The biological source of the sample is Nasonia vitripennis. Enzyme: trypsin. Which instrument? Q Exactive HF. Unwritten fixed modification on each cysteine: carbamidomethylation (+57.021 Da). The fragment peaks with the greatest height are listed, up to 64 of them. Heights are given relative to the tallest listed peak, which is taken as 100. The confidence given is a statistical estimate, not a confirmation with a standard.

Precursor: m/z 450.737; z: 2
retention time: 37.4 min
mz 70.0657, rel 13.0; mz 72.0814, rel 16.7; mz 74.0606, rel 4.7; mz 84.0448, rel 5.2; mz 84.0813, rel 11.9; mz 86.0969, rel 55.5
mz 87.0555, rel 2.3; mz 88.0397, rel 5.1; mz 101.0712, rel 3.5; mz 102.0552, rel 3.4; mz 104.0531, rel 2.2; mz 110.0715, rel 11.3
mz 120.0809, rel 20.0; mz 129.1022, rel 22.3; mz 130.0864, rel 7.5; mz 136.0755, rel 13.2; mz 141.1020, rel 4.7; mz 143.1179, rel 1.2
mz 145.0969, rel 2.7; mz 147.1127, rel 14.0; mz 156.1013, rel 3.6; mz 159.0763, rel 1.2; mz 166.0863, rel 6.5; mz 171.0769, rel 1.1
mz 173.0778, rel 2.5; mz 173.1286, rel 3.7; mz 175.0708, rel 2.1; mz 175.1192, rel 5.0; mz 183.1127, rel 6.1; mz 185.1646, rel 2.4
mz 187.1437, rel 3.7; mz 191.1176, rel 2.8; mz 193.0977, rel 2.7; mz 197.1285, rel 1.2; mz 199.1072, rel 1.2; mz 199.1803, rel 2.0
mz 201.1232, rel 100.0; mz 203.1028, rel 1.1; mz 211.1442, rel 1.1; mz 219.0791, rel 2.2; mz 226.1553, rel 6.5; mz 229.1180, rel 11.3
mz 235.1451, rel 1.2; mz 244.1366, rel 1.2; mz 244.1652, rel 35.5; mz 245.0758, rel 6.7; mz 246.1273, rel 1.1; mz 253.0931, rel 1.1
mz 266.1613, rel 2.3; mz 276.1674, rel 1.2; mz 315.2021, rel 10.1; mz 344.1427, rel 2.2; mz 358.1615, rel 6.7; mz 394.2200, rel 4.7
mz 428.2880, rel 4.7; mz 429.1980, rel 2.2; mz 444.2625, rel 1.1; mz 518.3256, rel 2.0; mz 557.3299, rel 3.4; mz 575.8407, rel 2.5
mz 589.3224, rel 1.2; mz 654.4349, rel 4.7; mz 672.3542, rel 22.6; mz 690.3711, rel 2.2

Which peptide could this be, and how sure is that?
DIDEIAPK
Confidence in the match: very strong, 99%

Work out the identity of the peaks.
y1 (147.1127), y2 (244.1652), y3 (315.2021), y4 (428.2880), y5 (557.3299), y6 (672.3542), b2 (229.1180), b3 (344.1427), y1-H2O (129.1022), y1-NH3 (130.0864), y2-H2O (226.1553), a1 (88.0397), a2 (201.1232), internal DE (245.0758), internal IDE (358.1615), internal DEIA (429.1980), imm P (70.0657), imm E-H2O (84.0448), imm K-NH3 (84.0813), imm L/I (86.0969), imm E (102.0552)

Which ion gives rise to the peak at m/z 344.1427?
You are looking at b3 at m/z 344.1427, which corresponds to the first 3 residues (DID), charge 1+.

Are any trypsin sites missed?
The peptide contains none.

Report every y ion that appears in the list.
y1, y2, y3, y4, y5 and y6.

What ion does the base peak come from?
m/z 201.1232 is due to a2, that is, the first 2 residues (DI), charge 1+, minus CO.